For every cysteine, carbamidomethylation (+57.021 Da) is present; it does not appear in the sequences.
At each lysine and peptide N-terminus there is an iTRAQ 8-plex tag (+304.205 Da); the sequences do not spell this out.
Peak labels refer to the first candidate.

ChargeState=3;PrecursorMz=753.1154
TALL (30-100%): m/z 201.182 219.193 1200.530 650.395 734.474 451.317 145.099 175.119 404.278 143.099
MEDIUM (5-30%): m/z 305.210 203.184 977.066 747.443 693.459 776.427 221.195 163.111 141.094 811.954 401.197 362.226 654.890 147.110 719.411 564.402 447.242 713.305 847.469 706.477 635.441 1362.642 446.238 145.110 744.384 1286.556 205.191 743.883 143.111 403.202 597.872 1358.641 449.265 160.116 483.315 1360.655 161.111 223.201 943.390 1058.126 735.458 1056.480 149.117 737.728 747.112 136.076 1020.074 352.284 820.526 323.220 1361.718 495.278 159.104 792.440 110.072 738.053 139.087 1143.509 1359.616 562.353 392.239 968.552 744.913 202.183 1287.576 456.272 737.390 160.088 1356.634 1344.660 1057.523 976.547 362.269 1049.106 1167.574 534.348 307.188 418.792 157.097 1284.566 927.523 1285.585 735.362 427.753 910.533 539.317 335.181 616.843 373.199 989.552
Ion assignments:
451.317	y1 +K
564.402	y2 +L
635.441	y3 +A
706.477	y4 +A
820.526	y5 +N
927.523	y11++
404.278	b1 +V
418.792	b2++ +K
483.315	b3++ +E
597.872	b5++ +TQ
654.890	b6++ +N
719.411	b7++ +E
776.427	b8++ +N
811.954	b9++ +A
847.469	b10++ +A
747.112	precursor-H2O+++
747.443	precursor-NH3+++
305.210	intact tag
Peptide call: VKETQNENAALK
Chance of being right: 99%
Elemental formula: C77[13C]21H169N26[15N]3O30; Theoretical neutral mass: 2256.3206 Da; Error: +1.7 ppm; Bond coverage: 10 of 11; Observed mass: 2256.324 Da; Stretches of unproven order: T4-Q5

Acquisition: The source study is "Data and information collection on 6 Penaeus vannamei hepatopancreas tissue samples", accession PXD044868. Species of origin: Penaeus vannamei. Sample conditions: material: hepatopancreas; treatment: white spot syndrome virus infection; time: 12 h post infection. Protein cleavage by trypsin. Instrument = Q Exactive HF.